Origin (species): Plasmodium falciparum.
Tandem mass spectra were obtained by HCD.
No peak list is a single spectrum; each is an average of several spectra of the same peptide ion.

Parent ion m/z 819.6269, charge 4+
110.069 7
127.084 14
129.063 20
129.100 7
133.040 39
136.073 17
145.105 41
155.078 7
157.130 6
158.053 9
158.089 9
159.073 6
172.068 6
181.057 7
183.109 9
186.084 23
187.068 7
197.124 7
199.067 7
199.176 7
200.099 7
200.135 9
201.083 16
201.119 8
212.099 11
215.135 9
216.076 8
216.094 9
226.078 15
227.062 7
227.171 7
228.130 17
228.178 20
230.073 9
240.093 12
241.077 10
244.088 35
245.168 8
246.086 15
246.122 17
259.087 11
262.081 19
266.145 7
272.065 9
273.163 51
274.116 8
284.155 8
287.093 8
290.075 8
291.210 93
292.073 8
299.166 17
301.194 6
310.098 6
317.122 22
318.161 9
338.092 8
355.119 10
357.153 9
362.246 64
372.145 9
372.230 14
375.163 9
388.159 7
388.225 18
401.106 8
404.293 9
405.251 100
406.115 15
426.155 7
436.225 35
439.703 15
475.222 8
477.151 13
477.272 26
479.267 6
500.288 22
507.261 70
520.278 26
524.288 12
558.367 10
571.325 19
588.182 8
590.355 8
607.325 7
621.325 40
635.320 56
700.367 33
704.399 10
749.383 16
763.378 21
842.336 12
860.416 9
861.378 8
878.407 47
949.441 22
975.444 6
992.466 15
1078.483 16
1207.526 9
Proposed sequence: [+144.1021]-QYAQQDAEEC[+57.0215]MNAILTC[+57.0215]LNEQTDNK[+144.1021] (almost certain)
Chemical formula: C128[13C]6H215N37[15N]2O50S3; Theoretical neutral mass: 3274.4784 Da; Share of listed intensity explained: 68%; Order not fixed by the main ion series: C10-L18, N19-E20
Peak labels: 133.040 is imm C(cam), 136.073 is imm Y, 145.105 is tag ion, 158.089 is int NA-CO, 159.073 is int DA-CO, 186.084 is int NA, 187.068 is int DA, 197.124 is int LT-H2O, 199.176 is int IL-CO, 200.099 is int AQ, 200.135 is int LN-CO, 201.083 is int AE, 215.135 is int LT, 216.094 is int QD-CO, 227.171 is int IL, 228.130 is int LN, 230.073 is int DN, 241.077 is int EE-H2O, 244.088 is int QD, 245.168 is a1+, 246.086 is int MN, 246.122 is int C[+57.0215]L-CO, 259.087 is int EE, 262.081 is int TC[+57.0215], 272.065 is int EC[+57.0215]-H2O, 273.163 is b1+, 274.116 is int C[+57.0215]L, 290.075 is int EC[+57.0215], 291.210 is y1+, 292.073 is int C[+57.0215]M, 299.166 is int NAI, 317.122 is int MNA, 357.153 is int LTC[+57.0215]-H2O, 372.145 is int QQD, 375.163 is int LTC[+57.0215], 388.159 is int C[+57.0215]LN, 388.225 is y2-NH3+, 405.251 is y2+, 406.115 is int C[+57.0215]MN, 436.225 is b2+, 477.151 is int C[+57.0215]MNA, 479.267 is a3+, 507.261 is b3+, 520.278 is y3+, 607.325 is a4+, 621.325 is y4+, 635.320 is b4+, 749.383 is y5+, 763.378 is b5+, 861.378 is b6-NH3+, 878.407 is b6+, 949.441 is b7+, 975.444 is y7-NH3+, 992.466 is y7+, 1078.483 is b8+, 1207.526 is b9+